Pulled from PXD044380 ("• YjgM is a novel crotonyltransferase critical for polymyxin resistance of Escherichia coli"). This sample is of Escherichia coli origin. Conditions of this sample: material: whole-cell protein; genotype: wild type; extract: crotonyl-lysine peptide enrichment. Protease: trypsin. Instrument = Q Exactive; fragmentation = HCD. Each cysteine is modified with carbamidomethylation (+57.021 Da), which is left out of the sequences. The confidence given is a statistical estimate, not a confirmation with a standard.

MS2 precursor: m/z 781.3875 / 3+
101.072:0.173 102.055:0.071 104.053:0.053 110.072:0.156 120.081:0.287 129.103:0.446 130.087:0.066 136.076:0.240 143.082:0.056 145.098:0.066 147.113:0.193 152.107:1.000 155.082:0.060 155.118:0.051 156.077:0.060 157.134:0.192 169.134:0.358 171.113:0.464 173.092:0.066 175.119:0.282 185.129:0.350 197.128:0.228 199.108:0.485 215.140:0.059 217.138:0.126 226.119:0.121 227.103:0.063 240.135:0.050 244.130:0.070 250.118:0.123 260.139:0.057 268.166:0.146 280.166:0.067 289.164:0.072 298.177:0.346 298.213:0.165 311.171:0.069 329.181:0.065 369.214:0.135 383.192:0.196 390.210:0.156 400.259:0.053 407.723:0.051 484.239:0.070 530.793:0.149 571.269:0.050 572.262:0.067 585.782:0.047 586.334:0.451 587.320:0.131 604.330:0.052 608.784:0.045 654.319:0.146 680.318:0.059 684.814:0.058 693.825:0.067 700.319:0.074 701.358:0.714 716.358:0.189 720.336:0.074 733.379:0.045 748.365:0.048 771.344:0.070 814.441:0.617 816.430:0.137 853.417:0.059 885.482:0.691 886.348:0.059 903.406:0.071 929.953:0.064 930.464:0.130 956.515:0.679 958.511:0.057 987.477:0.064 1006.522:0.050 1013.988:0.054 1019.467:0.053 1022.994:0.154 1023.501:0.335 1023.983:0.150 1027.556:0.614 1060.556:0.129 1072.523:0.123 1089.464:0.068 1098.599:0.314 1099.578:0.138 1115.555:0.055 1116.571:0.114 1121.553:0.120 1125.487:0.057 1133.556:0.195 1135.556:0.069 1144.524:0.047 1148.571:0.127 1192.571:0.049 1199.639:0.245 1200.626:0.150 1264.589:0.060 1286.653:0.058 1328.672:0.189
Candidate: TPVADSEADKETAAAALDK(+68.03)TNR
Probability correct: 99%
Formula: C97H160N28O39 | Theoretical neutral mass: 2341.1397 Da | Explained intensity: 59% | Protein match: Flagellar hook-associated protein 3 (flgL, P29744) | Position in protein: 213-234 | Species: Escherichia coli | Observed mass: 2341.141 Da | Residues whose order the peaks leave open: T1-P2, D9-K10
Explained peaks: 701.358 is y5, 885.482 is y7, 956.515 is y8, 814.441 is y6, 1027.556 is y9, 199.108 is b2, 171.113 is a2, 586.334 is y4, 169.134 is internal PV-CO, 185.129 is internal AL, 298.177 is b3, 1023.501 is y19 2+ isotope, 1098.599 is y10, 175.119 is y1, 1199.639 is y11, 197.128 is internal PV, 383.192 is internal PVAD, 157.134 is internal AL-CO, 1328.672 is y12, 390.210 is y3, 1022.994 is y19 2+, 268.166 is internal PVA, 369.214 is b4, 1072.523 is y20 2+, 700.319 is b7, 720.336 is b15-H2O 2+, 289.164 is y2, 102.055 is imm E, 244.130 is internal DK, 484.239 is b5, 771.344 is b8, 280.166 is b3-H2O, 572.262 is b11 2+, 693.825 is b14 2+, 173.092 is internal TA, 145.098 is internal TA-CO, 987.477 is y18 2+, 929.953 is y17 2+, 155.082 is internal TA-H2O, 684.814 is b14-H2O 2+, 143.082 is internal AA, 1013.988 is y19-H2O 2+, 407.723 is y6 2+, 571.269 is b6